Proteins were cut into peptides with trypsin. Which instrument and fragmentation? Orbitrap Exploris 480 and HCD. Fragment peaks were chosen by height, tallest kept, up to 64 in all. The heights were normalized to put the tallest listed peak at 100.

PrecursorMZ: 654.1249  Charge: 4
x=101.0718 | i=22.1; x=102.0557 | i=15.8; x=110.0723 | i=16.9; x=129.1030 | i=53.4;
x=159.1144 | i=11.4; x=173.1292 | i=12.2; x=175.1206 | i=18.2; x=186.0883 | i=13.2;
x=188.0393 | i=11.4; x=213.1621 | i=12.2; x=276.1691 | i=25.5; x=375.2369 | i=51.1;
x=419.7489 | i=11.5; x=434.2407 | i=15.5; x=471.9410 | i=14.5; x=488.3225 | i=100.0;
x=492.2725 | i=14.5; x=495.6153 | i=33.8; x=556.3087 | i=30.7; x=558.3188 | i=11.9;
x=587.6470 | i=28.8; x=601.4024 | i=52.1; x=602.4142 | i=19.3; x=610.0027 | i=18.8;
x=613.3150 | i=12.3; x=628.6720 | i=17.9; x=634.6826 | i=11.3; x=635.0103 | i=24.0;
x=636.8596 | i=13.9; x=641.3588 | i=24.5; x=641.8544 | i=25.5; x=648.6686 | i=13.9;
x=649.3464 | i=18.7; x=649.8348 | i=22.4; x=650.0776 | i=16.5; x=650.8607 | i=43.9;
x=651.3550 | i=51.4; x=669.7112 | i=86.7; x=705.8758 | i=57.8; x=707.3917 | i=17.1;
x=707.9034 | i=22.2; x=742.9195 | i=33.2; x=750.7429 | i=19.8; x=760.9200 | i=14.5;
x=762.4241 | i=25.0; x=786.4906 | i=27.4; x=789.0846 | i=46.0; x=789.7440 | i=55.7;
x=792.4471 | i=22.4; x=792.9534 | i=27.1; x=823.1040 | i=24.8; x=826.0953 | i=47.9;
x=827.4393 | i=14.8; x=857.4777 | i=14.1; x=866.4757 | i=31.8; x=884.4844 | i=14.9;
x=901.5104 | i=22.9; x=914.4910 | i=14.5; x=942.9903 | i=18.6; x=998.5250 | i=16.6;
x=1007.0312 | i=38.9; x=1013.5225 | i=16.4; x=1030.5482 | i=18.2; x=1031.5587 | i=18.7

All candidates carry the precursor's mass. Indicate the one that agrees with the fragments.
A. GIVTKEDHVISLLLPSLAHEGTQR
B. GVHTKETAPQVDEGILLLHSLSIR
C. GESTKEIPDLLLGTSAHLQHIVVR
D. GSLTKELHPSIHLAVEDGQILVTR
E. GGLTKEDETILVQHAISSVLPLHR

D, i.e. GSLTKELHPSIHLAVEDGQILVTR. How many b and y ions match? 1 for A, 4 for B, 1 for C, 20 for D and 2 for E.

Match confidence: 90%
Peak labels: 488.3225 y4, 601.4024 y5, 375.2369 y3, 650.8607 b12++, 1007.0312 b19++, 495.6153 b14+++, 742.9195 b14++, 866.4757 b8, 556.3087 y10-H2O++, 786.4906 y7, 792.9534 b15++ iso1, 641.8544 b12-H2O++, 276.1691 y2, 901.5104 y8, 792.4471 b15++, 101.0718 imm(Q), 610.0027 b17+++, 1031.5587 y9 iso1, 942.9903 b18++, 175.1206 y1, 1030.5482 y9, 707.3917 b13++, 110.0723 imm(H), 998.5250 b19-NH3++, 1013.5225 y9-NH3, 102.0557 imm(E), 434.2407 b12+++, 884.4844 y8-NH3, 471.9410 b13+++, 914.4910 b17++, 186.0883 int(GQ), 213.1621 int(LV)